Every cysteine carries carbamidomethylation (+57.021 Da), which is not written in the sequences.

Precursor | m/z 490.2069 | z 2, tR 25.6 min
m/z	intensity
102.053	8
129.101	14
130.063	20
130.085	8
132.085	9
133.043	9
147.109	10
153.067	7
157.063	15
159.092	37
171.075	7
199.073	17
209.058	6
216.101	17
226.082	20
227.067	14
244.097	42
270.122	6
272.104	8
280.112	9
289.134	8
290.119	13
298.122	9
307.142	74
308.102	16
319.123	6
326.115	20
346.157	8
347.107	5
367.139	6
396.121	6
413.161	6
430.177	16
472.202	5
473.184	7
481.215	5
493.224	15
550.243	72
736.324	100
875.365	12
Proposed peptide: NEWGWCK, 98%
PTMs: only the fixed ones | Calculated monoisotopic mass: 978.4018 Da | Mass error: -2.6 ppm | Matched intensity: 66% | Bond coverage: 4 of 6 | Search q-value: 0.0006 | Order not fixed by the main ion series: N1-E2, C6-K7
Explained peaks:
m/z 736.324: y5
m/z 307.142: y2
m/z 550.243: y4
m/z 244.097: b2
m/z 159.092: imm W
m/z 226.082: b2-H2O
m/z 216.101: a2
m/z 430.177: b3
m/z 493.224: y3
m/z 129.101: y1-H2O
m/z 227.067: b2-NH3
m/z 290.119: y2-NH3
m/z 133.043: imm C(cam)
m/z 130.085: y1-NH3
m/z 289.134: y2-H2O

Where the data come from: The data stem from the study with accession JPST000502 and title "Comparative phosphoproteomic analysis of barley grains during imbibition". Sample conditions: organism: Hordeum vulgare; strain: Golden Promise; material: embryo; extract: phosphopeptide enrichment (HAMMOC, titania). Digested with trypsin. MS/MS acquired on TripleTOF 5600.